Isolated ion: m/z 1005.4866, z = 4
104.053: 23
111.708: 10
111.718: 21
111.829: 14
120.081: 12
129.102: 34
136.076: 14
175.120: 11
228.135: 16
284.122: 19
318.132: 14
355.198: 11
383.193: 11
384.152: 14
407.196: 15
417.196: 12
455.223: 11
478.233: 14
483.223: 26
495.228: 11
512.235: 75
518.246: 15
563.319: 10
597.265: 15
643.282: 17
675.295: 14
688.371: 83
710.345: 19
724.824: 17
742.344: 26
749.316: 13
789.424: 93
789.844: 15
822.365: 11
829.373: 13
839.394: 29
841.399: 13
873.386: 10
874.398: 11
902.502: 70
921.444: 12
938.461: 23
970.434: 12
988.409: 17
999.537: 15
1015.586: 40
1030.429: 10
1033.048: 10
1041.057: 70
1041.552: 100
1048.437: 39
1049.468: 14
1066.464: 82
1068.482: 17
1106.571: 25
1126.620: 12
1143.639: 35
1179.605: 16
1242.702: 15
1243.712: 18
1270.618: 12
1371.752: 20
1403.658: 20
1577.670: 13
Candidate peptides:
- TTDVTGC(+71.04)CTLPEGVEMVMPGDNVNLEVQLITPIAMEK - 0.40
- anything else - 0.60
Measured neutral mass: 4017.917 Da
Fragment matches: imm(M) at 104.053; y1-H2O+ at 129.102; int(NL) at 228.135; int(PEG) at 284.122; b3+ at 318.132; int(PEGV) at 383.193; int(PGDN) at 384.152; y3+ at 407.196; b4+ at 417.196; y4+ at 478.233; int(PGDNV) at 483.223; int(PEGVE) at 512.235; b5+ at 518.246; y10-H2O++ at 563.319; int(PGDNVN) at 597.265; y6+ at 688.371; b7+ at 749.316; y7+ at 789.424; y8+ at 902.502; y9+ at 1015.586; y19++ at 1041.057; y19++ isotope at 1041.552; b10-H2O+ at 1048.437; b10+ at 1066.464; y20++ at 1106.571; y10-NH3+ at 1126.620; y10+ at 1143.639; y11+ at 1242.702; y11+ isotope at 1243.712; y12+ at 1371.752; b15+ at 1577.670

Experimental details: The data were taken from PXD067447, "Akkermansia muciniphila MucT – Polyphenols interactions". Sample species: Akkermansia muciniphila ATCC BAA-835. Conditions of this sample: strain: MucT (ATCC BAA-835); material: cells; medium: basal medium; treatment: vehicle control; time: 12 h. Peptides were produced with trypsin as the protease. Instrument: Orbitrap Exploris 480; fragmentation: HCD.